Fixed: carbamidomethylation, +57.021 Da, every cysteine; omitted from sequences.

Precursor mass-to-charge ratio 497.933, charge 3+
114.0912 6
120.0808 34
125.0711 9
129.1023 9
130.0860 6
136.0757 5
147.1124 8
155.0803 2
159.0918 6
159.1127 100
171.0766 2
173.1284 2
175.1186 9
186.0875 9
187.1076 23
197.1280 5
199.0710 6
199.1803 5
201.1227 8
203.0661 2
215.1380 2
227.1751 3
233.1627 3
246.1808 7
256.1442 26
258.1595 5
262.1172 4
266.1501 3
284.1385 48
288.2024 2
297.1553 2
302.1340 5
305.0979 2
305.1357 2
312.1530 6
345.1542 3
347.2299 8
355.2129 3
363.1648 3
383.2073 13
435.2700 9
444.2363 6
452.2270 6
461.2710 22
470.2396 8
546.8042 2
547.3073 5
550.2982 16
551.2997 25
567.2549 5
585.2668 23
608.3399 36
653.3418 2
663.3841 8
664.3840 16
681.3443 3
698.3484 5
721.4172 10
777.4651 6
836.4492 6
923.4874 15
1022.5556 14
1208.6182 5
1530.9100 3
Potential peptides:
1) SVPWVSDLFNTVK (prob. 99%)
Protein: Uncharacterized protein (PSYICH_LOCUS14928, A0A9P0GMS7)
What each peak is:
120.08 Imm-F
129.10 y1-H2O
130.09 y1-NH3
147.11 y1
159.09 Imm-W
159.11 a2
173.13 internal-TV-CO
187.11 b2
197.13 internal-VP
201.12 internal-TV
203.07 internal-SD
246.18 y2
256.14 internal-PW-CO
262.12 internal-FN
266.15 b3-H2O
284.14 internal-PW
302.13 internal-VSD
345.15 internal-FNT-H2O
347.23 y3
363.16 internal-FNT
383.21 internal-VPW
452.23 b4-H2O
461.27 y4
470.24 b4
551.30 b5-H2O
585.27 internal-PWVSD
608.34 y5
653.34 y11++
698.35 internal-PWVSDL
721.42 y6
836.45 y7
923.49 y8
1022.56 y9
1208.62 y10

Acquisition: The biological source of the sample is Psylliodes chrysocephalus. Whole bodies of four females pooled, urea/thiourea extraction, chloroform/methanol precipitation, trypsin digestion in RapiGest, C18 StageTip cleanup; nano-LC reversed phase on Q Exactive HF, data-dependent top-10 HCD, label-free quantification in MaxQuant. The sample: material: whole body, adult females (pool of 4). Cleavage enzyme: trypsin. Fragmentation used: HCD.